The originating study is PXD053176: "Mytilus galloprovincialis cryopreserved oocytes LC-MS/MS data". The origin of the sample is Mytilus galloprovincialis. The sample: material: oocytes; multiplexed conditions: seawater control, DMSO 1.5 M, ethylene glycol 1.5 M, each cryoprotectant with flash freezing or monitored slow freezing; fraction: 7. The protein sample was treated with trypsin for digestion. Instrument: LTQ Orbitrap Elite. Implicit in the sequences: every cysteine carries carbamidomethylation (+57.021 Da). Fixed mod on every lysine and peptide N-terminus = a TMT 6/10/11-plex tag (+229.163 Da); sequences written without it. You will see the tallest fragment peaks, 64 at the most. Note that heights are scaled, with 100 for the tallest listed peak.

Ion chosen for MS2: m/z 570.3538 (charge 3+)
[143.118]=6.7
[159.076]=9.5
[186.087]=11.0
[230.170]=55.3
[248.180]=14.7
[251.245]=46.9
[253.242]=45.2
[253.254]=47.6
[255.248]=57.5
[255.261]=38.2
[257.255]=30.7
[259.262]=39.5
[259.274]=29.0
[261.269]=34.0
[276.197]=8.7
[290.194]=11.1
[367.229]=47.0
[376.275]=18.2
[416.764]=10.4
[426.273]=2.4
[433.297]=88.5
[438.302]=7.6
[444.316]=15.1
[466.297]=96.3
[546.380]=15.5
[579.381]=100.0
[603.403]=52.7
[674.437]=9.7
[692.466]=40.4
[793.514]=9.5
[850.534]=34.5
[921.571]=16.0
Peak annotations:
376.275 y1 +K
433.297 y2 +G
546.380 y3 +I
603.403 y4 +G
674.437 y5 +A
367.229 b1 +H
466.297 b2 +V
579.381 b3 +I
290.194 b3(2+)
692.466 b4 +I
793.514 b5 +T
850.534 b6 +G
921.571 b7 +A
416.764 b6-18(2+)
438.302 a2
159.076 int TG
186.087 int AN
230.170 cleaved tag
Match: HVIITGANAGIGK
Confidence: secure, 99%
Modifications: only the fixed ones | Elemental formula: C71[13C]8H135N19[15N]2O20 | Error: -0.3 ppm | Share of listed intensity explained: 60% | Backbone bonds with an ion: 12 of 12 | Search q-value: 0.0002 | Protein match: Retinol dehydrogenase 12 (MGAL_10B002175, A0A8B6HF02) | Precursor neutral mass: 1708.040 Da | Residues the ladder does not order: none